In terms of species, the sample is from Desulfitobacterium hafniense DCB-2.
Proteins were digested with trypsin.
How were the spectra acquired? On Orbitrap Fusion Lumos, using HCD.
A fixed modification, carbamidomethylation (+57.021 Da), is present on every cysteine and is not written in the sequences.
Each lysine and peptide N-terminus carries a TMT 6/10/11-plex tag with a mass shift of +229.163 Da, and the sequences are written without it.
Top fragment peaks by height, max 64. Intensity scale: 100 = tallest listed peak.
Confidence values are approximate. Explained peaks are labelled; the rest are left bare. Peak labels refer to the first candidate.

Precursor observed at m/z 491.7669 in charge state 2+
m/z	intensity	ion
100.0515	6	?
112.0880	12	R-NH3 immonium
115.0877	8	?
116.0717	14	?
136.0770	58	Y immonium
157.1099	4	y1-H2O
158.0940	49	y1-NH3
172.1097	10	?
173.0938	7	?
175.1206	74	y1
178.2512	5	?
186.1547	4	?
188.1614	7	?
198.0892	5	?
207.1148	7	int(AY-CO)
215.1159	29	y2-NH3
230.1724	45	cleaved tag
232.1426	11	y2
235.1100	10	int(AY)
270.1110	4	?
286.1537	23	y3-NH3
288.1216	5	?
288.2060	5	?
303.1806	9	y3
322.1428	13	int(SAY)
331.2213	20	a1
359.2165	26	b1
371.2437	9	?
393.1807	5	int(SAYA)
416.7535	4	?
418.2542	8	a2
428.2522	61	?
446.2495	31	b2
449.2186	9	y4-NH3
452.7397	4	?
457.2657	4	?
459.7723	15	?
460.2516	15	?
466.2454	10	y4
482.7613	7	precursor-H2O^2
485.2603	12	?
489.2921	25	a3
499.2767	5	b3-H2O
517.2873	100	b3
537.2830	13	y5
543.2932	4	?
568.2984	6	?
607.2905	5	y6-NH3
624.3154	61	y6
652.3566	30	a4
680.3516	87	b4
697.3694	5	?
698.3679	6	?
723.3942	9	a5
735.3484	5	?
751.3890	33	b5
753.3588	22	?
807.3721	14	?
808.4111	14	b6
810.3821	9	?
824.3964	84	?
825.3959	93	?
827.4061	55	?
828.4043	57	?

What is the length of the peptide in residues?
Peptide length = 7 residues.

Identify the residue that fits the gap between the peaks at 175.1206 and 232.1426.
The match is glycine (G): gap 57.0220, residue mass 57.0215.

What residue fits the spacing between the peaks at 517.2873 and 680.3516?
The difference is 163.0643, which corresponds to tyrosine (Y), residue mass 163.0633.

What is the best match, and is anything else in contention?
ESAYAGR
Certainty: almost certain
Other contenders: -

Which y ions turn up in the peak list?
y1, y2, y3, y4, y5 and y6.

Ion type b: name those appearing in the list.
b1, b2, b3, b4, b5 and b6.

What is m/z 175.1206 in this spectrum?
The signal at m/z 175.1206 is annotated y1: the last residue (R), charge 1+.

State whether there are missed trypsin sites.
No missed sites.